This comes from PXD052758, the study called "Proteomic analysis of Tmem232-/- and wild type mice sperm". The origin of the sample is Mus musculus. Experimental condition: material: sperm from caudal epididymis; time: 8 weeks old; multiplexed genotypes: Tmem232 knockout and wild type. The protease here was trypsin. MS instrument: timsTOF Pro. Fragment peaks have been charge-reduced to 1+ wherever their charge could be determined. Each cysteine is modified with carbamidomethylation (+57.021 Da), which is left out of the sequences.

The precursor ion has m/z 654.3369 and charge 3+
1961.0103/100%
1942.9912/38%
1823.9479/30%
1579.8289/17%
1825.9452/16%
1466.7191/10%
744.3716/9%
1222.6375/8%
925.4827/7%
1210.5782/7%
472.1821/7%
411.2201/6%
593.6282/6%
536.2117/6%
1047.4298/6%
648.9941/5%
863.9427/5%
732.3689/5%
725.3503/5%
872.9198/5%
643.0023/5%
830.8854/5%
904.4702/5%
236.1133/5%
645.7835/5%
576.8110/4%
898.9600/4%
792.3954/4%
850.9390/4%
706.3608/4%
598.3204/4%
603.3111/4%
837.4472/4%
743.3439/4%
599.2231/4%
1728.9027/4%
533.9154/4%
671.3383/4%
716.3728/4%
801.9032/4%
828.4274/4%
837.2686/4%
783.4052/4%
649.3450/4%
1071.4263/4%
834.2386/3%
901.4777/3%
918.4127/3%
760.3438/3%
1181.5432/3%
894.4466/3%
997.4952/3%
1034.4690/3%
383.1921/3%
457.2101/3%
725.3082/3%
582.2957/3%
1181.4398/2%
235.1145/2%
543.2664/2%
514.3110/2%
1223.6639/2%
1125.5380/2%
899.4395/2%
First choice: HPFIEWARPPQPSGVDK [fairly confident, 90%]
Mods: none
Precursor error: -3.4 ppm
Backbone bonds with an ion: 4 of 16
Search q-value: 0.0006
Residues whose order the peaks leave open: E5-K17
Ions assigned:
1961.0103/100% ?
1942.9912/38% ?
1823.9479/30% y16
1579.8289/17% y14
1825.9452/16% ?
1466.7191/10% y13
744.3716/9% ?
1222.6375/8% ?
925.4827/7% ?
1210.5782/7% ?
472.1821/7% ?
411.2201/6% ?
593.6282/6% ?
536.2117/6% ?
1047.4298/6% ?
648.9941/5% ?
863.9427/5% y15++
732.3689/5% ?
725.3503/5% y13-NH3++
872.9198/5% ?
643.0023/5% ?
830.8854/5% ?
904.4702/5% ?
236.1133/5% ?
645.7835/5% ?
576.8110/4% ?
898.9600/4% b16-H2O++
792.3954/4% b6-H2O
850.9390/4% ?
706.3608/4% ?
598.3204/4% ?
603.3111/4% ?
837.4472/4% ?
743.3439/4% ?
599.2231/4% ?
1728.9027/4% ?
533.9154/4% ?
671.3383/4% b11-H2O++
716.3728/4% ?
801.9032/4% ?
828.4274/4% ?
837.2686/4% ?
783.4052/4% ?
649.3450/4% ?
1071.4263/4% ?
834.2386/3% ?
901.4777/3% ?
918.4127/3% ?
760.3438/3% ?
1181.5432/3% ?
894.4466/3% ?
997.4952/3% ?
1034.4690/3% ?
383.1921/3% ?
457.2101/3% ?
725.3082/3% ?
582.2957/3% ?
1181.4398/2% ?
235.1145/2% b2
543.2664/2% ?
514.3110/2% ?
1223.6639/2% ?
1125.5380/2% ?
899.4395/2% b16-NH3++